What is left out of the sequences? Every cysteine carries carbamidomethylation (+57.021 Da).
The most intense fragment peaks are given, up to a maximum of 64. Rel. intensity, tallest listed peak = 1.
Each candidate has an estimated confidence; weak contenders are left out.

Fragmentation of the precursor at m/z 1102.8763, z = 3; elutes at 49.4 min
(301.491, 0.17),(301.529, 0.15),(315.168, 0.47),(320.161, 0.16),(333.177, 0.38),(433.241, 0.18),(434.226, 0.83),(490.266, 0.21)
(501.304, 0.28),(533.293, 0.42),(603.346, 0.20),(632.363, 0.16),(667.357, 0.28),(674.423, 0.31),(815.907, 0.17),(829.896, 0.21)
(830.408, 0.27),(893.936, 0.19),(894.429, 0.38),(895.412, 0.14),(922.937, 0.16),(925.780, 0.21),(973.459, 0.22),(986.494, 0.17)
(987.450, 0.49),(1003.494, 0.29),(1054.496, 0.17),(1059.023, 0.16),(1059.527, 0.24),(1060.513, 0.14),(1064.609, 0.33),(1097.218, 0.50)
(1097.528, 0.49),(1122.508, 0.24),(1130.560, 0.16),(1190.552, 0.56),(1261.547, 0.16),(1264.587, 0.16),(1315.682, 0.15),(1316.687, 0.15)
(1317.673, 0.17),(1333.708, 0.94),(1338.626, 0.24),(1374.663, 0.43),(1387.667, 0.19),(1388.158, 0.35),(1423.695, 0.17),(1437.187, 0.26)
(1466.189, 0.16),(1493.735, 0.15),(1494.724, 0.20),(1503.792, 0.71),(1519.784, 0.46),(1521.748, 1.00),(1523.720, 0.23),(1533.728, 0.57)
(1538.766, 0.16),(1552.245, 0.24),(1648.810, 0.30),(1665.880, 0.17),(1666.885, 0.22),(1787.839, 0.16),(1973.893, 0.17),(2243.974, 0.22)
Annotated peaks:
mz,ion
315.17,y3-H2O
333.18,y3
434.23,y4
533.29,y5
632.36,y6
667.36,y12++
815.91,y15-H2O++
829.90,b16++
894.43,b17++
922.94,b18++
987.45,b19++
1059.02,y19++
1059.53,y19++ 13C
1064.61,y9
1097.22,precursor-NH3+++
1190.55,b12
1315.68,y12-H2O
1316.69,y12-NH3
1333.71,y12
1374.66,b14
1387.67,b26++
1388.16,b26++ 13C
1437.19,b27++
1493.74,a15
1519.78,y14
1521.75,b15
1552.25,b29++
1648.81,y15
1787.84,b17
1973.89,b19
Call: ASMSEATLARGDALFHEGEPGDRLYVVTEGK (fairly high, 90%)
Formula: C142H224N40O49S; Monoisotopic mass: 3305.5987 Da; Mass error: +2.5 ppm; Share of listed intensity explained: 57%; Cleavages seen: 13 of 30; Source protein: Crp/Fnr family transcriptional regulator (OGH68_20050, A0ABY6I947); Taxon: Streptomyces peucetius; Observed mass: 3305.607 Da

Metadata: This sample is of Streptomyces peucetius subsp. caesius origin. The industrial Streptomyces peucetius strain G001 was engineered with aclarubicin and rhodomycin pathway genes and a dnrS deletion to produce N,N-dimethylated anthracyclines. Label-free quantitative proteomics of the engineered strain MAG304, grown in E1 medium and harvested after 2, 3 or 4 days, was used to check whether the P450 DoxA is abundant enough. Digestion: trypsin. Instrument and fragmentation method: Q Exactive HF, HCD.